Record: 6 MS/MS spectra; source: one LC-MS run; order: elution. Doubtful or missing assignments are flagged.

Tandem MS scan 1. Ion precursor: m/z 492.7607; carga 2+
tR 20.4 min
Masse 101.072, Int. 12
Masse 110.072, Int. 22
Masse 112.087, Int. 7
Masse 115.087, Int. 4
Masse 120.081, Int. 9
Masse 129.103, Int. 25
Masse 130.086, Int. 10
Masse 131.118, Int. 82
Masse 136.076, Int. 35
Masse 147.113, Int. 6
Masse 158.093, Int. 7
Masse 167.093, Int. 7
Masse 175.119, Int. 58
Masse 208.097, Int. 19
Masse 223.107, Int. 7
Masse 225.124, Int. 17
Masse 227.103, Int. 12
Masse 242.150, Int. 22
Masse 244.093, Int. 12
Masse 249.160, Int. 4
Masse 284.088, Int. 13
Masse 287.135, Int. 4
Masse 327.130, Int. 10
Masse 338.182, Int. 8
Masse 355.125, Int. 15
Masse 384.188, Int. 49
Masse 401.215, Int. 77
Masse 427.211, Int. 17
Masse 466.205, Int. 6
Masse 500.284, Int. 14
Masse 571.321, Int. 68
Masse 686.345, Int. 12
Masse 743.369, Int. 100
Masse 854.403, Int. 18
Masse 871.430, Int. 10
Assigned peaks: 175.119 (y1 +R), 401.215 (y3 +PE), 500.284 (y4 +V), 571.321 (y5 +A), 686.345 (y6 +D), 743.369 (y7 +G), 871.430 (y8 +Q), 242.150 (b2 +LQ), 158.093 (y1-NH3), 287.135 (y2-NH3), 384.188 (y3-NH3), 854.403 (y8-NH3), 427.211 (y8-H2O^2), 225.124 (b2-NH3), 227.103 (int(PE)), 244.093 (int(GDA)), 101.072 (imm. Q), 112.087 (imm. R-NH3)
First choice: LQGDAVPER (99%)
Chemical formula: C41H69N13O15
Monoisotopic mass: 983.5036 Da
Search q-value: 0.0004
Measured neutral mass: 983.507 Da
Specificity: one end was not made by the enzyme

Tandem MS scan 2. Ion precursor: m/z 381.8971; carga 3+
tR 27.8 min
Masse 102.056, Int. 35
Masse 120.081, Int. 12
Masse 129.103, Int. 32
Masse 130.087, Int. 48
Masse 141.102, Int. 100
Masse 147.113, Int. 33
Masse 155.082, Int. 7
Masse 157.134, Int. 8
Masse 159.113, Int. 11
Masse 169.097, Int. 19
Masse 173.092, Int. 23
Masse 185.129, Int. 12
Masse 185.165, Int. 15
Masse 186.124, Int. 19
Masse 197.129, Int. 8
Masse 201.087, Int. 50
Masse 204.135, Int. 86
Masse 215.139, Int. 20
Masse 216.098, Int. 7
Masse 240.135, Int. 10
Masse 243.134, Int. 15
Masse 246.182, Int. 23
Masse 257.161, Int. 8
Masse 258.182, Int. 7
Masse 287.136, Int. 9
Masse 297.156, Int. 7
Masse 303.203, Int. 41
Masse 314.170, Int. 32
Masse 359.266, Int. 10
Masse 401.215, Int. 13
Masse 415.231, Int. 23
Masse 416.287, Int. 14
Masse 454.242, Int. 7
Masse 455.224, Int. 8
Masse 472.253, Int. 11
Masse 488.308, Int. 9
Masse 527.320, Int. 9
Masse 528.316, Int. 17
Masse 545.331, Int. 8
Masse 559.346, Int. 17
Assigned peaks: 147.113 (y1 +K), 246.182 (y2 +V), 359.266 (y3 +L), 488.308 (y4 +E), 559.346 (y5 +A), 186.124 (b1 +[Carbamidomethyl]-K), 401.215 (b3 +QS), 472.253 (b4 +A), 129.103 (y1-H2O), 130.087 (y1-NH3), 297.156 (b2-NH3), 454.242 (b4-H2O), 455.224 (b4-NH3), 287.136 (int(QSA)), 314.170 (int(LAE)), 102.056 (imm. E)
First choice: [Carbamidomethyl]-KQSALAELVK (70%); alternatively K[Carbamidomethyl]QSALAELVK (5%)
The peaks do not settle the modification site.
Measured neutral mass: 1142.669 Da

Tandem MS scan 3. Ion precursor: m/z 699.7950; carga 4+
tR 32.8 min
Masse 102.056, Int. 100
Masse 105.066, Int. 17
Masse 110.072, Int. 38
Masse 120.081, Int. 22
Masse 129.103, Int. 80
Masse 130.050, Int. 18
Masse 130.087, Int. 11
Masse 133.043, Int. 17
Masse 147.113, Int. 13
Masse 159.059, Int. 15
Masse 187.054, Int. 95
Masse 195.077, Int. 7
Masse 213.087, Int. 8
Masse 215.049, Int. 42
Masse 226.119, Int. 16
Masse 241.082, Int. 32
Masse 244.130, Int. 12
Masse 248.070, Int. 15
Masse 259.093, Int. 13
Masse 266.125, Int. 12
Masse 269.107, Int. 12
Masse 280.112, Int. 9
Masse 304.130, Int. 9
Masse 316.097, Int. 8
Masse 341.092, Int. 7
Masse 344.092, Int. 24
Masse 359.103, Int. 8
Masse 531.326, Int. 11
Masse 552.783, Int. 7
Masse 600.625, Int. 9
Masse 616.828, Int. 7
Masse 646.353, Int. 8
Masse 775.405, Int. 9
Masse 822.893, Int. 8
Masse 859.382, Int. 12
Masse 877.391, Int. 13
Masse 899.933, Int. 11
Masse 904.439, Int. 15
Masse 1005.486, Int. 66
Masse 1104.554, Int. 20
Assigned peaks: no ion series assigned
First choice: unassigned
Measured neutral mass: 2795.151 Da

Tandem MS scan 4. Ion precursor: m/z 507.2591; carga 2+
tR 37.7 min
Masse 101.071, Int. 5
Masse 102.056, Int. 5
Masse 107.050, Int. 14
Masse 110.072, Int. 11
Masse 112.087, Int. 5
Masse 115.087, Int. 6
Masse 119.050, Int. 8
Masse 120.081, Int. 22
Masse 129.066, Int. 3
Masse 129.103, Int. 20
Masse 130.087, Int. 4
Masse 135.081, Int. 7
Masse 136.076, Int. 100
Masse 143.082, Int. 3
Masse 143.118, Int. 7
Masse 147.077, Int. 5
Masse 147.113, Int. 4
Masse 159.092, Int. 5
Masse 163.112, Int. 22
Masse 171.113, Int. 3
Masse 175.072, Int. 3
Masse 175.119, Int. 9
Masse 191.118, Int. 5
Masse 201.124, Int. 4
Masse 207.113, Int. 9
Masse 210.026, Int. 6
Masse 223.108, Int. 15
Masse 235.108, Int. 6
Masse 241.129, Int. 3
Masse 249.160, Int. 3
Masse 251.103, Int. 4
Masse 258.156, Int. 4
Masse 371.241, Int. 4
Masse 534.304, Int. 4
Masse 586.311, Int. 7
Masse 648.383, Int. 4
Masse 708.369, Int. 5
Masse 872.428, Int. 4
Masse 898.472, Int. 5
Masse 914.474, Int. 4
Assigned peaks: 175.119 (y1 +R), 258.156 (y2 +T[Dehydrated]), 371.241 (y3 +L), 534.304 (y4 +Y), 708.369 (y6 +SS), 235.108 (b2 +YA), 241.129 (y2-NH3), 207.113 (a2), 112.087 (imm. R-NH3), 136.076 (imm. Y)
First choice: YAASSYLT[Dehydrated]R (75%)
Measured neutral mass: 1012.504 Da

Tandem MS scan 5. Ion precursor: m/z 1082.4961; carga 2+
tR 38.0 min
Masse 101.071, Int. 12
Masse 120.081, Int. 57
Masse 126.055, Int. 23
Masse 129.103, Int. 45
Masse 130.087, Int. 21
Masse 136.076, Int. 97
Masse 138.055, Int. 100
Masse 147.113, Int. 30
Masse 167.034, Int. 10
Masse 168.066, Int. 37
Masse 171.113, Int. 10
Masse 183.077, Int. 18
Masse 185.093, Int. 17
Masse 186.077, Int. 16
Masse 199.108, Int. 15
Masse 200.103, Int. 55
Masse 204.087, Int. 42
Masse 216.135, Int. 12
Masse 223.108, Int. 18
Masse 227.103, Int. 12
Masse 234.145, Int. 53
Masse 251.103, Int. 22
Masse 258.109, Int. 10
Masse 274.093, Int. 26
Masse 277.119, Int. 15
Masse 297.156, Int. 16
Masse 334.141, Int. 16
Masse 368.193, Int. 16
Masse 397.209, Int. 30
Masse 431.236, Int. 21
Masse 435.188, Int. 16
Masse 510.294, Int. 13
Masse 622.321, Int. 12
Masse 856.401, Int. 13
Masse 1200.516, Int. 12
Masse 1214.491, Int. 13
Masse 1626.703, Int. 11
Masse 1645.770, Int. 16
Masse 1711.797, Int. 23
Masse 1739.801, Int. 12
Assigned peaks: 147.113 (y1 +K), 234.145 (y2 +S), 397.209 (y3 +Y), 510.294 (y4 +L), 1711.797 (y15), 856.401 (y15^2), 251.103 (b2 +YS), 1200.516 (b11), 129.103 (y1-H2O), 130.087 (y1-NH3), 216.135 (y2-H2O), 334.141 (b3-H2O), 435.188 (b4-H2O), 223.108 (a2), 171.113 (int(TP-CO)), 199.108 (int(TP)), 200.103 (int(AQ)), 297.156 (int(PAQ)), 101.071 (imm. Q), 120.081 (imm. F), 136.076 (imm. Y)
First choice: YSTTPAQLNSDGSYFLYSK with a sodium ion in place of a proton (+21.982 Da); the site is not settled (40%)
Measured neutral mass: 2162.978 Da

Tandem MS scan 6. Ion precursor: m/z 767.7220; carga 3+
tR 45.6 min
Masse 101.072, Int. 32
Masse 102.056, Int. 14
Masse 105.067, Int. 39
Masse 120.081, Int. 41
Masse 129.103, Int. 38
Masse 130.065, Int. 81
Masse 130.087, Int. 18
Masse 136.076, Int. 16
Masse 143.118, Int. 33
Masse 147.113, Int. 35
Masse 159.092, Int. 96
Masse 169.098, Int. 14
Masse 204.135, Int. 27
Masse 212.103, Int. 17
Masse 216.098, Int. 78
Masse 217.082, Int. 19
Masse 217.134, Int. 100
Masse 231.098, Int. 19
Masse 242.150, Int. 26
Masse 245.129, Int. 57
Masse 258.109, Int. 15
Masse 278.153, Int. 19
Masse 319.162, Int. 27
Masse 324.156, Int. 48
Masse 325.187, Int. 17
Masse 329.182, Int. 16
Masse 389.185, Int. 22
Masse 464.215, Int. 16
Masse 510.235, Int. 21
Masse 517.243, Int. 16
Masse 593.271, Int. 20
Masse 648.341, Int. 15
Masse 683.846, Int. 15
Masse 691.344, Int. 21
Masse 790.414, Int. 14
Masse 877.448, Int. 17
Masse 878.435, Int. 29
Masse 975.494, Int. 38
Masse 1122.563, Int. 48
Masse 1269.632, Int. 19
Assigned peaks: 147.113 (y1 +K), 278.153 (y2 +M), 648.341 (y5 +IQ[Deamidated]Q), 878.435 (y7 +TE), 216.098 (b2 +SQ), 329.182 (b3 +L), 129.103 (y1-H2O), 130.087 (y1-NH3), 389.185 (y3-NH3), 517.243 (y4-H2O), 324.156 (int(PPE)), 510.235 (int(PPEW)), 101.072 (imm. Q), 102.056 (imm. E), 159.092 (imm. W)
First choice: SQLQTAPPEWTALTEIQ[Deamidated]QMK (45%); alternatively SQLQTAPPEWTALTEIQQ[Deamidated]MK (35%)
The peaks do not settle the modification site.
Measured neutral mass: 2300.144 Da

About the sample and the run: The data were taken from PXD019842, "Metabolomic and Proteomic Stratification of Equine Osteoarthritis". The sample was obtained from Equus caballus. The digestion used trypsin. Which instrument? Q Exactive.